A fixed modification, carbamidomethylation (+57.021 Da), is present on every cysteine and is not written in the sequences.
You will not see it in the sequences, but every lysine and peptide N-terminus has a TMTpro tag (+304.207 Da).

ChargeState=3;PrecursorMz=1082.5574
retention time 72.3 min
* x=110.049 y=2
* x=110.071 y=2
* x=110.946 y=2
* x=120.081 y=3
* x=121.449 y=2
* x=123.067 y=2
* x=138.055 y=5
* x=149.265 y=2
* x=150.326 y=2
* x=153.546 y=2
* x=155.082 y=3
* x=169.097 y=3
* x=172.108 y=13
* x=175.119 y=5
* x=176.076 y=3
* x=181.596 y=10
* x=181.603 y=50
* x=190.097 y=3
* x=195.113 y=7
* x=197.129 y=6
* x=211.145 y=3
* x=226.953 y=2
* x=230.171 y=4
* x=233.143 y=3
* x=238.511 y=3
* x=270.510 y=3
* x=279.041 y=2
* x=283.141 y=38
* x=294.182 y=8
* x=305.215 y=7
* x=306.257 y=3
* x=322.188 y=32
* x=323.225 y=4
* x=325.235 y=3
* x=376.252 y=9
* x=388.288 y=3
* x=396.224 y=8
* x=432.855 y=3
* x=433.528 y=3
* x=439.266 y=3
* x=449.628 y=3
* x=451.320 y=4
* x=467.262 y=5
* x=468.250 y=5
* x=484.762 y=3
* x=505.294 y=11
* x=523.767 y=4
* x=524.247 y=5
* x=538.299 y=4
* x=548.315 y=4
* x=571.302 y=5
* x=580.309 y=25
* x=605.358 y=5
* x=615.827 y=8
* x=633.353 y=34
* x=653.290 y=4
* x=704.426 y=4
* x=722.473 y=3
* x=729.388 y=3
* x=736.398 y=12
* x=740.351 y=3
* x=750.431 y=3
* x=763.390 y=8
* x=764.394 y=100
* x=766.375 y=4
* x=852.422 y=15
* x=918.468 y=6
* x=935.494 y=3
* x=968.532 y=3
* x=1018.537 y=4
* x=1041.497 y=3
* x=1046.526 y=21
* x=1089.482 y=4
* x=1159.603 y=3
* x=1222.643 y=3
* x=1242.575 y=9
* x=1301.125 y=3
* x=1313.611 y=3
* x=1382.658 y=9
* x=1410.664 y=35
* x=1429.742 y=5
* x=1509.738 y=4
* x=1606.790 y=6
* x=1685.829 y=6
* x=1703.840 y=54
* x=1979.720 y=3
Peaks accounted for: F immonium = 120.081, internal PG = 155.082, internal PA = 169.097, y1 = 175.119, internal PP = 195.113, internal PV = 197.129, internal LP = 211.145, internal PGQ = 283.141, internal PPV = 294.182, tag ion = 305.215, y2 = 322.188, b1 = 376.252, internal PGQL = 396.224, internal PGQLA = 467.262, b2 = 505.294, y4 = 524.247, internal PGQLAA = 538.299, a3 = 605.358, b3 = 633.353, y5 = 653.290, a4 = 736.398, b4 = 764.394, y6 = 766.375, y15++ = 852.422, b6 = 918.468, a7 = 1018.537, y8 = 1041.497, b7 = 1046.526, b8 = 1159.603, y10 = 1242.575, y11 = 1313.611, y12 = 1410.664, b12 = 1429.742, y13 = 1509.738, y14 = 1606.790, y15-H2O = 1685.829, y15 = 1703.840
Likeliest peptide: AEQMPGQLAAAGLPPVPANSFQLESDFR - 0.99
Formula: C138[13C]7H226N36[15N]2O44S; Calculated mass: 3244.6511 Da; Precursor mass error: -0.2 ppm; Protein's organism: Mus musculus; Stretches of unproven order: P5-G6, A9-G12, N19-S20, F21-Q22, S25-D26

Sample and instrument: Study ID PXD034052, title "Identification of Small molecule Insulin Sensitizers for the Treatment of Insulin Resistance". Species of origin: Mus musculus. Conditions of this sample: multiplex: pooled TMTpro-16plex channels of mixed experimental conditions. The protease used was trypsin. The measurements used Orbitrap Eclipse as the mass spectrometer and HCD for fragmentation.